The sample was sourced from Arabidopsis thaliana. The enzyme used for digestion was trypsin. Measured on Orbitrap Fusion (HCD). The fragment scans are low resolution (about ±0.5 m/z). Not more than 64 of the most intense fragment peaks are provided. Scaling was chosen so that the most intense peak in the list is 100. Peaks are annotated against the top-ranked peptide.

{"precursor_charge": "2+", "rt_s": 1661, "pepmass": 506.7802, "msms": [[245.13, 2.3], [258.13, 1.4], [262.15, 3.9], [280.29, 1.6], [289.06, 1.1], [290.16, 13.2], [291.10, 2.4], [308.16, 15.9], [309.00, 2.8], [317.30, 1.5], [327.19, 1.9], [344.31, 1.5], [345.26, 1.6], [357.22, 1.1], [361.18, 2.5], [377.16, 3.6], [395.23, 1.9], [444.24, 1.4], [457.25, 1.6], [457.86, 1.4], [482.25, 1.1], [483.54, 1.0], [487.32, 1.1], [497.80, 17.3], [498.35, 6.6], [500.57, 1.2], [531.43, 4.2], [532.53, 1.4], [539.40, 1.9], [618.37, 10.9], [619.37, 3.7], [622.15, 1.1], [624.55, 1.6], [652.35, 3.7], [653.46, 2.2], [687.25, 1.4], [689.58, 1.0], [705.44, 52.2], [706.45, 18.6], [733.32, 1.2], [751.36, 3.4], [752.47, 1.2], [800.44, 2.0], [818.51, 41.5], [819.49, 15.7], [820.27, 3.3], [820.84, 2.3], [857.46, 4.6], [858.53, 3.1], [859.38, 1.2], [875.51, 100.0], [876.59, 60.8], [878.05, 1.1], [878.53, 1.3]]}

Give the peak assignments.
y2	262.15
y3	361.18
y5	531.43
y6	618.37
y7	705.44
y8	818.51
y9	875.51
b3	308.16
b7	652.35
b8	751.36
y2-NH3	245.13
y8-H2O	800.44
y9-H2O	857.46
b3-H2O	290.16
b4-H2O	377.16
parent-H2O²⁺	497.80
y5 isotope	532.53
y6 isotope	619.37
y7 isotope	706.45
b8 isotope	752.47
y8 isotope	819.49
y9 isotope	876.59

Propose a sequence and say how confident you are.
1. HGISSGLVSR - 99%

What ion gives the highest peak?
Peak m/z 875.51 -> y9: the last 9 residues (GISSGLVSR), charge 1+.

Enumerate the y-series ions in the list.
y2, y3, y5, y6, y7, y8 and y9.